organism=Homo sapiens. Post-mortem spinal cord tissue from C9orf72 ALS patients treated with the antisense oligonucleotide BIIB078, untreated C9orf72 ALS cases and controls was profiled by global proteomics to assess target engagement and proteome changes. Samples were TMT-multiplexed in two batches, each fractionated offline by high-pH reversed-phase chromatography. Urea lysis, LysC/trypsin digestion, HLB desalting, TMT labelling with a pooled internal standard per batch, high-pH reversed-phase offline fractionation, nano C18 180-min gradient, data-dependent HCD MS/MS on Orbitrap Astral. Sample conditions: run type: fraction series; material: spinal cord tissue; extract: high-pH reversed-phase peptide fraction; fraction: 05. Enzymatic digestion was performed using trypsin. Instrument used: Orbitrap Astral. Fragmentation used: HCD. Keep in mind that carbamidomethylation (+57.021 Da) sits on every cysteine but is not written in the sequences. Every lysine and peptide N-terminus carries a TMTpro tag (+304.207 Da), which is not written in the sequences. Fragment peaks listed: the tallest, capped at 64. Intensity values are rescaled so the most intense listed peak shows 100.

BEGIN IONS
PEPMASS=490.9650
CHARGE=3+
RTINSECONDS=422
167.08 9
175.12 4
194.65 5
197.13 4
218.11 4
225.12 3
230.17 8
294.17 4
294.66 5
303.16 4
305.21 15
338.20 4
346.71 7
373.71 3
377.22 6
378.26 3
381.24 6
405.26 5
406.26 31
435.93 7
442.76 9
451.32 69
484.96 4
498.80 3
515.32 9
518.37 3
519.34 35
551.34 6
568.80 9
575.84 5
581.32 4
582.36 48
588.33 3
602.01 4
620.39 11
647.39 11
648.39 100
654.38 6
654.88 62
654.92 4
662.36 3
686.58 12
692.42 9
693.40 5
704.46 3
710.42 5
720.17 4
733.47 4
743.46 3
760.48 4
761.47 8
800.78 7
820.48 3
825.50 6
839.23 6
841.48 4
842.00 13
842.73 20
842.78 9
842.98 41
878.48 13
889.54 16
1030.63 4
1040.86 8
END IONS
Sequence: TIELQMK [about even, 50%]; or TLEIQMK [about even, 50%]
Precursor neutral mass: 1469.873 Da
Annotation for the first candidate:
y1: 451.32
y2: 582.36
y3: 710.42
b1: 406.26
b2: 519.34
b3: 648.39
b4: 761.47
b5: 889.54
y3-NH3: 693.40
b4-H2O: 743.46
a1: 378.26
a3: 620.39
precursor-H2O^3+: 484.96
whole tag: 305.21